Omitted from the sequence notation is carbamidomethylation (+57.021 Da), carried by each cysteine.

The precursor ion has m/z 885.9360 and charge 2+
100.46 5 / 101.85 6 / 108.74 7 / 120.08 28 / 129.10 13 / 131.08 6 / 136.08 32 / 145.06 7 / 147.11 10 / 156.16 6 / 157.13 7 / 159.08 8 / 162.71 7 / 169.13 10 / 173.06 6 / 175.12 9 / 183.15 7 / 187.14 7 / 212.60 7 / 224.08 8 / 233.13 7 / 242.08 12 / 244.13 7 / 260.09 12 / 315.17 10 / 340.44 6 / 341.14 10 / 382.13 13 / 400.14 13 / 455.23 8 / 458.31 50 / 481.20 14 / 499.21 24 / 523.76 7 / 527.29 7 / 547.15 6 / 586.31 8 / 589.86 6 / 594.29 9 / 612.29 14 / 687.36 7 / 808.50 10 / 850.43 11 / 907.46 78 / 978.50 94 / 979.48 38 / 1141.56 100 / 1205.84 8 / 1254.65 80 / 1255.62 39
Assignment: SADGSVLYAGYNDGLIR
Assignment confidence: 0.99
PTMs: none | Elemental formula: C77H119N21O27 | Bonds covered: 8 of 16 | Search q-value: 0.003 | Protein: Small ribosomal subunit protein RACK1 (gpbB, P46800) | Organism: Dictyostelium discoideum | Order taken from the database: S1-A2, D3-V6, Y11-D13, G14-I16
Peak assignments: 131.08 is a2, 136.08 is imm Y, 145.06 is int GS, 159.08 is b2, 173.06 is int DG, 175.12 is y1, 242.08 is int DGS-H2O, 244.13 is int GSV, 260.09 is int DGS, 400.14 is b5-H2O, 458.31 is y4, 499.21 is b6-H2O, 612.29 is b7-H2O, 850.43 is y7, 907.46 is y8, 978.50 is y9, 1141.56 is y10, 1254.65 is y11

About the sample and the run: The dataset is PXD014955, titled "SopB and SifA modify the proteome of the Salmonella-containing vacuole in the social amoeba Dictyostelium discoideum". The study covers Dictyostelium discoideum and Salmonella enterica subsp. enterica serovar Typhimurium str. 14028S. Recorded for this sample: fraction: gel slice 7. enzyme=trypsin. MS instrument: Q Exactive | fragmentation: HCD.